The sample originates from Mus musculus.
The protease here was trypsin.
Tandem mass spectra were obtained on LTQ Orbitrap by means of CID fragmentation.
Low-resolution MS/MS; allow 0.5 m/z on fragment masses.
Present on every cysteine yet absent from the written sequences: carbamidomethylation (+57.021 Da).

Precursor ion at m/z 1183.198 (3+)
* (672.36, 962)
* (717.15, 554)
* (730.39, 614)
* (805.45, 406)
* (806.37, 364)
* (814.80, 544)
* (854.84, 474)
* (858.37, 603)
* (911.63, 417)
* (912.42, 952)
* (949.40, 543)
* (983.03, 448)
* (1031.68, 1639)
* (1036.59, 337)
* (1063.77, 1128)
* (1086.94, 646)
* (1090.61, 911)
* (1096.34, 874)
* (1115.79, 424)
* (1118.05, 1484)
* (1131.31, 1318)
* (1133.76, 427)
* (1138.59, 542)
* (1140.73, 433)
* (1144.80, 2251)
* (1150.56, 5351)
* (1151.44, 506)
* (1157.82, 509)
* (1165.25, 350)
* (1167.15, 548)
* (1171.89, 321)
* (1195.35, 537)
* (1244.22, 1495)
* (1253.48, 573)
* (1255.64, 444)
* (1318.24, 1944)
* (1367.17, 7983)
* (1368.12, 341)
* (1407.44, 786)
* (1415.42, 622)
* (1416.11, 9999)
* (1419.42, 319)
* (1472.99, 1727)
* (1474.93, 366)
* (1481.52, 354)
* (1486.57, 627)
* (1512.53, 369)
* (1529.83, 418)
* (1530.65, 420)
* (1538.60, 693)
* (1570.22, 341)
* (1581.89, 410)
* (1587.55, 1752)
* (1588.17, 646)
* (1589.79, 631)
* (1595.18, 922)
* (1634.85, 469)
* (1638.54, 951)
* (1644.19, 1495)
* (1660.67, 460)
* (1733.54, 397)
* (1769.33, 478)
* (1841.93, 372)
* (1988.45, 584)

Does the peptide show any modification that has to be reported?
Yes, namely phosphorylation on T15 and phosphorylation on S18.

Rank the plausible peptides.
LFIDDLPDLEDAEGT[Phospho]DVS[Phospho]VEDQIKETDIPR
Confidence: 0.95

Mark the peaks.
y11++ 672.36; y6+ 730.39; y13++ 805.45; y7+ 858.37; y15++ or y23+++ 912.42; y17++ 1031.68; y28-H2O+++ 1090.61; y18++ 1096.34; y19++ 1131.31; parent-H3PO4+++ 1150.56; y21++ 1253.48; y24-H3PO4++ or y23++ 1367.17; y24++ 1416.11; y25++ 1472.99; b13+ 1486.57; y27-H3PO4++ 1538.60; y27++ 1587.55; b28-H3PO4++ 1589.79; y28-H3PO4++ 1595.18; b29-H3PO4++ or b28++ 1638.54; y28++ 1644.19

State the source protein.
Dynein axonemal assembly factor 1 (Dnaaf1, Q9D2H9), residues 448 to 477.